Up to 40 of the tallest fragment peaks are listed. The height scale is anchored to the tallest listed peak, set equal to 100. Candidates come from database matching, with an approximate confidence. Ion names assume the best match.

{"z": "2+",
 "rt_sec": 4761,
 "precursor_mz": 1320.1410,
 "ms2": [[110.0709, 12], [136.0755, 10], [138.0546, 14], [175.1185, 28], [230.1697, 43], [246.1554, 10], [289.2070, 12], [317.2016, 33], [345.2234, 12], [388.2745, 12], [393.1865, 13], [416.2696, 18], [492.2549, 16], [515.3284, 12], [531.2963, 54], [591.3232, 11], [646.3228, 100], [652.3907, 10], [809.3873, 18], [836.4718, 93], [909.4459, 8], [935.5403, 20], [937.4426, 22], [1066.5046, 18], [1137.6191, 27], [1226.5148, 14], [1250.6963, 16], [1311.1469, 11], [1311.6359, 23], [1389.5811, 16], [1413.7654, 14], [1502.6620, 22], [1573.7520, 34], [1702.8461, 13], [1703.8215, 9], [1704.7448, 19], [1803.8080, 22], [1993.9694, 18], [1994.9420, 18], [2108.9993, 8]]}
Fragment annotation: 175.1185: y1+; 246.1554: y2+; 345.2234: y3+; 515.3284: y5+; 652.3907: y6+; 836.4718: y8+; 935.5403: y9+; 1137.6191: y11+; 1250.6963: y12+; 1413.7654: y13+; 1702.8461: y15+; 1993.9694: y17+; 2108.9993: y18+; 317.2016: b1+; 416.2696: b2+; 531.2963: b3+; 646.3228: b4+; 809.3873: b5+; 937.4426: b6+; 1226.5148: b8+; 1389.5811: b9+; 1502.6620: b10+; 1704.7448: b12+; 1803.8080: b13+; 289.2070: a1+; 388.2745: a2+; 909.4459: a6+; 1311.1469: precursor-H2O++; 1311.6359: precursor-NH3++; 393.1865: internal-PSHA; 492.2549: internal-PSHAV; 591.3232: internal-PSHAVV; 110.0709: immonium H; 136.0755: immonium Y; 230.1697: cleaved tag
Suggested sequence: (+229.16)-SVDDYQEC(+57.02)YLAMVPSHAVVAR
Chance of being right: 99%
Also possible: -
Modifications: a TMT 6/10/11-plex tag on the N-terminus and carbamidomethylation on C8
Elemental formula: C112[13C]4H180N29[15N]O36S2
Monoisotopic mass: 2638.2722 Da
Precursor error: -1.8 ppm
Share of listed intensity explained: 89%
Bonds covered: 16 of 20
From protein: Serotransferrin (TF, Q29443)
Position in protein: 257-277
Taxon: Bos taurus
Observed mass: 2638.267 Da
Residues the ladder does not order: E7-C8, A11-M12, P14-S15, A17-V18

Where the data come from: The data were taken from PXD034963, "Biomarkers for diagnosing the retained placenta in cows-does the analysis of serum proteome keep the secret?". Organism of origin: Bos taurus. The sample: material: serum; time: 12-24 h after calving; mixed groups: retained placenta and physiologic puerperium samples plus pooled internal standard. Proteolysis: trypsin. The mass spectrometer used for acquisition was Q Exactive.